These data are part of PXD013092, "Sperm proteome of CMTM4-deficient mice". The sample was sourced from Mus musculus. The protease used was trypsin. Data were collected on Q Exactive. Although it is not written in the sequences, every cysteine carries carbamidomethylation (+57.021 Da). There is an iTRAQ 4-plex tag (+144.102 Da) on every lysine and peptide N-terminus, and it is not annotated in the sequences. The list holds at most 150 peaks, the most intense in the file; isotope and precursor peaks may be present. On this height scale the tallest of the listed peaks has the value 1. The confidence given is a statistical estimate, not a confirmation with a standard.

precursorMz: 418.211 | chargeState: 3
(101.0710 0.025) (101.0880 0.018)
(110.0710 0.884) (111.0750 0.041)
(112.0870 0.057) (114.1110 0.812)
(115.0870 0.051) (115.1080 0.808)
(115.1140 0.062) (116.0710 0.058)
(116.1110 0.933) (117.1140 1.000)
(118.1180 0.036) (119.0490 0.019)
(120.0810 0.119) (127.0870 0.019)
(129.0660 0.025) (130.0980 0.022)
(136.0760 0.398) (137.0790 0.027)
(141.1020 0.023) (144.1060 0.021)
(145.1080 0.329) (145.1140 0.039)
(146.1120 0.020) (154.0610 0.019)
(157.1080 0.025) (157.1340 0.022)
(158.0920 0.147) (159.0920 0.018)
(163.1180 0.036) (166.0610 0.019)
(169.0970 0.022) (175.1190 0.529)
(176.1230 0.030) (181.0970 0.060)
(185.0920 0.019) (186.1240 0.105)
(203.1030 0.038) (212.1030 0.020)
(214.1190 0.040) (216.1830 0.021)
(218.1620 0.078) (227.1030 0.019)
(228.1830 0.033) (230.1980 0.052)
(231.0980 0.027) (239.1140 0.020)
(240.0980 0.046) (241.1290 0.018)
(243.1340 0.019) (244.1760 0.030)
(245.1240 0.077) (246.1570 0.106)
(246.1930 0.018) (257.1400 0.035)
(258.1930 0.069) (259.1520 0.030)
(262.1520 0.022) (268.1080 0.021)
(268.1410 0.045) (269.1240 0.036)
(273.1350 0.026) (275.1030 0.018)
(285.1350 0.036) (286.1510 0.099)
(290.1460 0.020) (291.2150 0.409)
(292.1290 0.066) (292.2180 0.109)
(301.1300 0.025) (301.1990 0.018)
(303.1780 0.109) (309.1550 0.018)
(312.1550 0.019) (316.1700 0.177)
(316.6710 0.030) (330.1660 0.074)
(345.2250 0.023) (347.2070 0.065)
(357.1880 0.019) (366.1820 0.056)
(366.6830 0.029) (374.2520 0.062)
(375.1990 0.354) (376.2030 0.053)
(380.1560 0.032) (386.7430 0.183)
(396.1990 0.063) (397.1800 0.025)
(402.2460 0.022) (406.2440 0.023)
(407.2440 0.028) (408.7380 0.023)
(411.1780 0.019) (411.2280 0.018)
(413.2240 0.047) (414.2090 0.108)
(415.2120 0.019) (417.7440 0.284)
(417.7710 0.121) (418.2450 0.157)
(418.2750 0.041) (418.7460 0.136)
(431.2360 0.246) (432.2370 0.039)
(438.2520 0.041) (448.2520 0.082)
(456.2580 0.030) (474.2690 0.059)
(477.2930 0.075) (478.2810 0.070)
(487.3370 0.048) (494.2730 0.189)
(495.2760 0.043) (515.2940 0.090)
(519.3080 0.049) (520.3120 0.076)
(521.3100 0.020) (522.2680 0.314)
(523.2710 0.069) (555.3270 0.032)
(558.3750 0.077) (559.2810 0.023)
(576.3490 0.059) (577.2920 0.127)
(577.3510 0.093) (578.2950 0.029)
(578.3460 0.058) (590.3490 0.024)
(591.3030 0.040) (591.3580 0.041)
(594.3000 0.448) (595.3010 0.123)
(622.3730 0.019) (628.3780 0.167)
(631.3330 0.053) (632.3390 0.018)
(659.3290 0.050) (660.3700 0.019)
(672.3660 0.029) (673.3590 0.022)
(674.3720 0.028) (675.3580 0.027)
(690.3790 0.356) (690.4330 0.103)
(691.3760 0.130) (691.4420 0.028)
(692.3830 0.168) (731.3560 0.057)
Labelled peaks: 101.0710 is immonium Q, 110.0710 is immonium H, 111.0750 is immonium H M+1, 112.0870 is immonium R-17, 114.1110 is tag reporter, 115.1080 is tag reporter, 115.1140 is tag reporter, 116.1110 is tag reporter, 117.1140 is tag reporter, 118.1180 is tag reporter M+1, 120.0810 is immonium F, 136.0760 is immonium Y, 137.0790 is immonium Y M+1, 145.1080 is tag ion, 146.1120 is tag ion M+1, 157.1080 is y1-18, 158.0920 is y1-17, 175.1190 is y1, 176.1230 is y1 M+1, 218.1620 is a1, 246.1570 is b1, 257.1400 is internal-FH-28, 273.1350 is internal-HY-28, 285.1350 is internal-FH, 286.1510 is y2-17, 292.1290 is internal-YQ, 301.1300 is internal-HY, 303.1780 is y2, 330.1660 is b4(2+), 347.2070 is a2, 357.1880 is b2-18, 366.1820 is y5(2+), 366.6830 is y5(2+) M+1, 375.1990 is b2, 376.2030 is b2 M+1, 413.2240 is y3-18, 414.2090 is y3-17, 415.2120 is y3-17 M+1, 431.2360 is y3, 432.2370 is y3 M+1, 494.2730 is a3, 495.2760 is a3 M+1, 522.2680 is b3, 523.2710 is b3 M+1, 594.3000 is y4, 595.3010 is y4 M+1, 631.3330 is a4, 632.3390 is a4 M+1, 659.3290 is b4, 731.3560 is y5
Peptide matches:
1. TEFHYQQR, probability 99%
Elemental formula: C53[13C]3H81N16[15N]O16; Theoretical neutral mass: 1251.6118 Da; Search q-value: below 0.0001; Source protein: Coiled-coil domain-containing protein 40 (Ccdc40, Q8BI79); Residues: 1039-1046; Precursor neutral mass: 1251.611 Da